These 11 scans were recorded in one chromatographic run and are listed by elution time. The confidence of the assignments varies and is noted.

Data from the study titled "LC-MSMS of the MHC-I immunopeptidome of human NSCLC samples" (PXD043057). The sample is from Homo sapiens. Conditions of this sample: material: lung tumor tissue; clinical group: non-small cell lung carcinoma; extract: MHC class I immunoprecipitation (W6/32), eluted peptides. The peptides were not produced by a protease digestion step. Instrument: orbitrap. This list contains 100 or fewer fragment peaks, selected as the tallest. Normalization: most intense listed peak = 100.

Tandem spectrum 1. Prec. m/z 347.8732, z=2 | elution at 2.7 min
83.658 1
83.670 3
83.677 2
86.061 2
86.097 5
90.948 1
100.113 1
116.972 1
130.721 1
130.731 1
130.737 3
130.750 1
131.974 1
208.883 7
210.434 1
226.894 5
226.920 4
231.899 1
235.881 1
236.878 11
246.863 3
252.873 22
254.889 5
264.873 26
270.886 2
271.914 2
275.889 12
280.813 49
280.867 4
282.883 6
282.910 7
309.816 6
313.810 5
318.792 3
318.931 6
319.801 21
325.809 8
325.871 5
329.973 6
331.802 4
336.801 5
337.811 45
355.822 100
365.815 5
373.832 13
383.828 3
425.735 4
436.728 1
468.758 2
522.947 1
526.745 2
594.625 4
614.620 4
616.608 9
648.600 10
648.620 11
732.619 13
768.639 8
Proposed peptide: unknown
Observed mass: 693.732 Da

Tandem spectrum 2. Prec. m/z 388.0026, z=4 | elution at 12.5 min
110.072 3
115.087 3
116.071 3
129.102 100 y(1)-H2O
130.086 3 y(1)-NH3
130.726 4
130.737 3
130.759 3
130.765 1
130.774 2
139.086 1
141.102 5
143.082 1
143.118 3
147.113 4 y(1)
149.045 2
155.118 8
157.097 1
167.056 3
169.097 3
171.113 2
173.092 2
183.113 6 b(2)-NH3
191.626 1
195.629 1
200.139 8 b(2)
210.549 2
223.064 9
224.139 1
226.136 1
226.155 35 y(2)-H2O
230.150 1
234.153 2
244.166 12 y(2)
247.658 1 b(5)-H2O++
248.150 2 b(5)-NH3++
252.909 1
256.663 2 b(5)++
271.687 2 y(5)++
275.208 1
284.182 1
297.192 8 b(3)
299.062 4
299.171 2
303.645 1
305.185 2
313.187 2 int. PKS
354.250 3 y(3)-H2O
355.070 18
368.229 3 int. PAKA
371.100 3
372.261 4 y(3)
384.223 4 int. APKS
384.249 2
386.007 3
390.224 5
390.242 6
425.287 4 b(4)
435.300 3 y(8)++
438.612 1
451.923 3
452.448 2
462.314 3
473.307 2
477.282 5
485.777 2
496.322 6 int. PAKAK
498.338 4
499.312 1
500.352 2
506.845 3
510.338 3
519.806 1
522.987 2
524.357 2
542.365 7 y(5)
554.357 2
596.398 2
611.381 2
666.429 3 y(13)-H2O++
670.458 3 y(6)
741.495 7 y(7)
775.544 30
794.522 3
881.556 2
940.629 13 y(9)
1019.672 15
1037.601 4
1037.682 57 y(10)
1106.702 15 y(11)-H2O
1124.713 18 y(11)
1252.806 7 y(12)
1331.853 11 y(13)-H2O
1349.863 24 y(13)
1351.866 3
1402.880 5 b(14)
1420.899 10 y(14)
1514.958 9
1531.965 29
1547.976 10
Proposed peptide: KAPKSPAKAKAVKPK
Confidence in the match: 99%
Elemental formula: C71H129N21O17 | Calculated monoisotopic mass: 1547.9875 Da | Cleavages seen: 13 of 14 | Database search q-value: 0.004 | Observed mass: 1547.981 Da

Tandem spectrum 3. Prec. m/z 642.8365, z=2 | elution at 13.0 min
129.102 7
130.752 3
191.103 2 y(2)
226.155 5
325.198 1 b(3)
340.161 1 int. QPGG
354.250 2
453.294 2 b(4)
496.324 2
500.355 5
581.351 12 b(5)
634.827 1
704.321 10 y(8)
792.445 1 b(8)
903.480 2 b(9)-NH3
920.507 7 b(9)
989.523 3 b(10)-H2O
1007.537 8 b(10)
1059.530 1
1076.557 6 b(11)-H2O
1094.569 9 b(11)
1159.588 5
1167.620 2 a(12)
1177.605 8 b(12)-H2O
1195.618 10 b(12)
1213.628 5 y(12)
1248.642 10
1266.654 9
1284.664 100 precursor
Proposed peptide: APRKQPGGQSSTA
Confidence in the match: 99%
Elemental formula: C52H89N19O19 | Calculated monoisotopic mass: 1283.6582 Da | Cleavages seen: 9 of 12 | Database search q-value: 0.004 | Observed mass: 1283.658 Da

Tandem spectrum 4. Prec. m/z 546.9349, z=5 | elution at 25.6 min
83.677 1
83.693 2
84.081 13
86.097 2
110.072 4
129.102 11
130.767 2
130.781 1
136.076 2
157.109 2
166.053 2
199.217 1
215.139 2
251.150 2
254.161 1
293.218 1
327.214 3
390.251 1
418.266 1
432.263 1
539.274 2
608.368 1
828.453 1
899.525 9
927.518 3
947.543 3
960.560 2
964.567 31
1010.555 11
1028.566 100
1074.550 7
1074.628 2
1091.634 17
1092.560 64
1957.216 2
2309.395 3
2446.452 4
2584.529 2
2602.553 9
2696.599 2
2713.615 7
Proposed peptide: no reliable match
Observed mass: 2729.638 Da

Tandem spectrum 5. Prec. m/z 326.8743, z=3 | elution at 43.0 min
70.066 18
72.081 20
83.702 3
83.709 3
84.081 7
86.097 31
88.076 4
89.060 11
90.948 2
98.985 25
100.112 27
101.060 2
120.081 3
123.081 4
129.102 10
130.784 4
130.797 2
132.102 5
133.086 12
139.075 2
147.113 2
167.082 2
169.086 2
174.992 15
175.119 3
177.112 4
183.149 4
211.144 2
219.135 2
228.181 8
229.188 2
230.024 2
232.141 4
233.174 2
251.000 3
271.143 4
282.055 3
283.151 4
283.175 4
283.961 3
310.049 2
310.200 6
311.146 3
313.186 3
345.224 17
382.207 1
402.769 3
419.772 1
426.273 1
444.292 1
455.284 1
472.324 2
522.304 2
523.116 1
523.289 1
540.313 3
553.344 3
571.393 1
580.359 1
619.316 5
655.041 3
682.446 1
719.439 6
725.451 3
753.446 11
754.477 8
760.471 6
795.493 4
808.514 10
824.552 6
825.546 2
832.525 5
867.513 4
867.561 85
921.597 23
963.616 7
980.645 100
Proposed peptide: unidentified
Observed mass: 977.601 Da

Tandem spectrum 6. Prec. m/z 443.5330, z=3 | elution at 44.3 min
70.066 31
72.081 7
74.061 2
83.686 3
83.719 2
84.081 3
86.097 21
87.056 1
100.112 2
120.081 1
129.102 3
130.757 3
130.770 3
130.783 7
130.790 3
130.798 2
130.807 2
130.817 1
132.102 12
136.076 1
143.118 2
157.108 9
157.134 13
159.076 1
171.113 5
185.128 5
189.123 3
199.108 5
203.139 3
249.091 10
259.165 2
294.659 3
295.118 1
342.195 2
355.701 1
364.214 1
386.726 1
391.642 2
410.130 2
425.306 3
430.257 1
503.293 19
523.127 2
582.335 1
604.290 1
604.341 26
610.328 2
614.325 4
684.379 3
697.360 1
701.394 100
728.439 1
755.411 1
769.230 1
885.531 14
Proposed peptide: not identified
Observed mass: 1327.577 Da

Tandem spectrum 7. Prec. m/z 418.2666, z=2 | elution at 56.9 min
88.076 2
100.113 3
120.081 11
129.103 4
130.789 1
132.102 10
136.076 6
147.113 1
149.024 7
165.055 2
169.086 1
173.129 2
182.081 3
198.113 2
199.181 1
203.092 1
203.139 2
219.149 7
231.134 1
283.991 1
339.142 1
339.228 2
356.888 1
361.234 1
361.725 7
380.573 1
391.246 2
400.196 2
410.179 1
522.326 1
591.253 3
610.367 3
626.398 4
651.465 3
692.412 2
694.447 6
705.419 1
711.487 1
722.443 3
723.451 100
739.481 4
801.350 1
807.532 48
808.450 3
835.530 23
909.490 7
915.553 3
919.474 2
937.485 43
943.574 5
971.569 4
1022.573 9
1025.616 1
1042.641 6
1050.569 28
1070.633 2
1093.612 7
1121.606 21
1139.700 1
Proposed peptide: no reliable match
Observed mass: 834.519 Da

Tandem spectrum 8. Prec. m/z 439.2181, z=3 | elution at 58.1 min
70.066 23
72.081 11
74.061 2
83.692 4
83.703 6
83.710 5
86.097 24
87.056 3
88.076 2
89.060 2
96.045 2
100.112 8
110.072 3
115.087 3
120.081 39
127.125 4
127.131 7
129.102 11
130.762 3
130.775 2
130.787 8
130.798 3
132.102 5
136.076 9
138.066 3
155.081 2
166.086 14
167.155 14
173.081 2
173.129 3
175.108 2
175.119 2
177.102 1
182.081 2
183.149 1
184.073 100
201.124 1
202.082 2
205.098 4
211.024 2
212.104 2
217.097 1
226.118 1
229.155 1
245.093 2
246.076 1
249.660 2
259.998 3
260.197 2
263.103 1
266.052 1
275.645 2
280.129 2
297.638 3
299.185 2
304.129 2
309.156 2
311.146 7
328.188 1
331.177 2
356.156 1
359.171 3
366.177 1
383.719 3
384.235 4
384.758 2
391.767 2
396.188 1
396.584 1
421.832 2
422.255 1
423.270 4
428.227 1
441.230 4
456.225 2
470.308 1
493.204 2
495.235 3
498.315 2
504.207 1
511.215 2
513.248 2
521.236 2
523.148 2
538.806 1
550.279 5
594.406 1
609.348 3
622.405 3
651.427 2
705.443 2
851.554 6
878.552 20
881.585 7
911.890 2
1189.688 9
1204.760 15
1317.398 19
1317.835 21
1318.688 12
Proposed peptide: not identified
Observed mass: 1314.632 Da

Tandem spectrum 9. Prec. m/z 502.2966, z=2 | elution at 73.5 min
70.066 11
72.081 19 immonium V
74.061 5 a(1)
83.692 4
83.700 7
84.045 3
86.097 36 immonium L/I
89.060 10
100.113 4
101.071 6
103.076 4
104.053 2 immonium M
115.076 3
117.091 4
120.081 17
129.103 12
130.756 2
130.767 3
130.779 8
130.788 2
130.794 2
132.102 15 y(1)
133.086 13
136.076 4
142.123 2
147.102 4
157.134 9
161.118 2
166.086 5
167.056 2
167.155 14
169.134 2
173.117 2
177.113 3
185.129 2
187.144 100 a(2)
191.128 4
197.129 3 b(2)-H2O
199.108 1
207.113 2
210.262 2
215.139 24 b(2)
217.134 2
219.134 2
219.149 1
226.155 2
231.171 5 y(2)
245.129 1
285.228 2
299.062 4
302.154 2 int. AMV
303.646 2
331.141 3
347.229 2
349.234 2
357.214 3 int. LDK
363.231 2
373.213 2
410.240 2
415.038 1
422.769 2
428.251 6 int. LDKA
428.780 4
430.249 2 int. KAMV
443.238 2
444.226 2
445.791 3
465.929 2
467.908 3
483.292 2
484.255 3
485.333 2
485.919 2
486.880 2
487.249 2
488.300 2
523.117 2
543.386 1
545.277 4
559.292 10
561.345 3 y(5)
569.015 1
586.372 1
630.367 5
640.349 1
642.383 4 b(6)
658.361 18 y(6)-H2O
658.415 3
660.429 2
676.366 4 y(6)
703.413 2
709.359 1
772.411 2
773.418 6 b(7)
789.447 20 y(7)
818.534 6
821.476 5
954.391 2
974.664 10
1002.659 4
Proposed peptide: TILDKAMVL
Confidence in the match: 95%
Elemental formula: C45H82N10O13S | Calculated monoisotopic mass: 1002.5784 Da | Cleavages seen: 6 of 8 | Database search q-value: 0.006 | Observed mass: 1002.579 Da

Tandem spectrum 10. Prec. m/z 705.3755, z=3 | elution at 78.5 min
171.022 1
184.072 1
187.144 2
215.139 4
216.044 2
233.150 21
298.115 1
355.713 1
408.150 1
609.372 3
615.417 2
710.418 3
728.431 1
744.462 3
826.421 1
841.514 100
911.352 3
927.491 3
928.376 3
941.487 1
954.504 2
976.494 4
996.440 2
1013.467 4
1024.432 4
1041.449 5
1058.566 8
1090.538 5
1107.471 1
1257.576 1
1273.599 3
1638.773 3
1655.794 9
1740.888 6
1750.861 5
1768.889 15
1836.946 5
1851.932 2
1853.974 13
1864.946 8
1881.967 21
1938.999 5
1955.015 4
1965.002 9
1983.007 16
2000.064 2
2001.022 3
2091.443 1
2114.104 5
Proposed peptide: unassigned
Observed mass: 2113.105 Da

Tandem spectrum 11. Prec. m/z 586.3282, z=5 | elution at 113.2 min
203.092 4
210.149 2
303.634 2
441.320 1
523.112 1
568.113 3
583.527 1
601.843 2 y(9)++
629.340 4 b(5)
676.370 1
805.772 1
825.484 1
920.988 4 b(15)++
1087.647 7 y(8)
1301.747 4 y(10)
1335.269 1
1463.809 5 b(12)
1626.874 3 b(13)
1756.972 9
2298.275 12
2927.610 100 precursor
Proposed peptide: RLFPDFFTRVALYVDWIRSTLRR
Confidence in the match: 60%
Observed mass: 2926.605 Da